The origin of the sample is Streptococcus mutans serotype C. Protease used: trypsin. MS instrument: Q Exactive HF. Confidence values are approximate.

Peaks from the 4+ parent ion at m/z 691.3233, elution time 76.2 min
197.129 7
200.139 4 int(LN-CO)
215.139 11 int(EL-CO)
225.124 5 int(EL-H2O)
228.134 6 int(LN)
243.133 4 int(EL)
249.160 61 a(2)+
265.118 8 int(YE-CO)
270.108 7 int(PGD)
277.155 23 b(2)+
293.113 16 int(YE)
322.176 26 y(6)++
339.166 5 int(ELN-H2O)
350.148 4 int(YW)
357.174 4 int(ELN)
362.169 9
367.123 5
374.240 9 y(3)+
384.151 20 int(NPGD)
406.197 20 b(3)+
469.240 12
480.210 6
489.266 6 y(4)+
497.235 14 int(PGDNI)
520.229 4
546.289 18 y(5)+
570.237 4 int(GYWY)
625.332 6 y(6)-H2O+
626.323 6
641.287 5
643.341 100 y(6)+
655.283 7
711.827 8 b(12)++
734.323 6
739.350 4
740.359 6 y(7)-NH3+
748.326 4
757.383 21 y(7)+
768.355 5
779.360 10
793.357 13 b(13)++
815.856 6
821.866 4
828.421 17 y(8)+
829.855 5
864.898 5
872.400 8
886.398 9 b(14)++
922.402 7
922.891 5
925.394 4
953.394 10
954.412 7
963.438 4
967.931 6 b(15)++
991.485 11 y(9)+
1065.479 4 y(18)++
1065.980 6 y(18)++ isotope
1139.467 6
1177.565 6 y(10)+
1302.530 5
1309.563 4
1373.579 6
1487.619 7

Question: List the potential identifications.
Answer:
* LYELNPEHMTHGYWYANPGDNIK (confident)